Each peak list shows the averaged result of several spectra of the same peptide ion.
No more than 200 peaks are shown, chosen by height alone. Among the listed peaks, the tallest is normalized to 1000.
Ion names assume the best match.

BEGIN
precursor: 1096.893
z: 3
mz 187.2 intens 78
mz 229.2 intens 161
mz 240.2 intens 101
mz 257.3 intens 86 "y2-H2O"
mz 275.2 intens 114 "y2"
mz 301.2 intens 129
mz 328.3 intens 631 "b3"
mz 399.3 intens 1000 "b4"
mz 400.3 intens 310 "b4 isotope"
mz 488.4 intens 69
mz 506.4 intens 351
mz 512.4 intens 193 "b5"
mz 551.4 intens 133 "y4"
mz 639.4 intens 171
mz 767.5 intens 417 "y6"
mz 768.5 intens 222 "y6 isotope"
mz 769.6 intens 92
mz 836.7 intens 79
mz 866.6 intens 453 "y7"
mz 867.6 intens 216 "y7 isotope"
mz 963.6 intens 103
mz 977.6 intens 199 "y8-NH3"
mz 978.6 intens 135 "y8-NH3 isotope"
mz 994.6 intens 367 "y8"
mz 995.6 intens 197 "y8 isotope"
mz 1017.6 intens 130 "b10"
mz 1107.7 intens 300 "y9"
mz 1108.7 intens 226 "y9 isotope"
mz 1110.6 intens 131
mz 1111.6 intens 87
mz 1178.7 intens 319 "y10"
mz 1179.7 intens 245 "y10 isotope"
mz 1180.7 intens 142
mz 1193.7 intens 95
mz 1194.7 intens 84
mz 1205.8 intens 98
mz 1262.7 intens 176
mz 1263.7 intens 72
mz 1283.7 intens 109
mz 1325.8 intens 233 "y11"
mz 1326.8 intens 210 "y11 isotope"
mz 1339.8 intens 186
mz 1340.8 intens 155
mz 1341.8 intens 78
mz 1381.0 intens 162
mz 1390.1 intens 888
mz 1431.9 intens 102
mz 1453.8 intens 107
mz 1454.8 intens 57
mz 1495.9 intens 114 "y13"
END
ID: VIDALPVTAHPMTQFTAGIM[Oxidation]ALQVESEFQK [fairly confident]
PTMs: oxidation on M20
Chemical formula: C147H234N36O45S2
Intensity explained: 61%
Cleavages seen: 13 of 29
Residues whose order the peaks leave open: V1-D3, P6-H10, P11-A17, G18-I19, E25-S26, E27-F28, Q29-K30

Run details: The sample was obtained from Zea mays. Fragmentation = HCD. Fragment masses are of low resolution, good to about 0.5 m/z.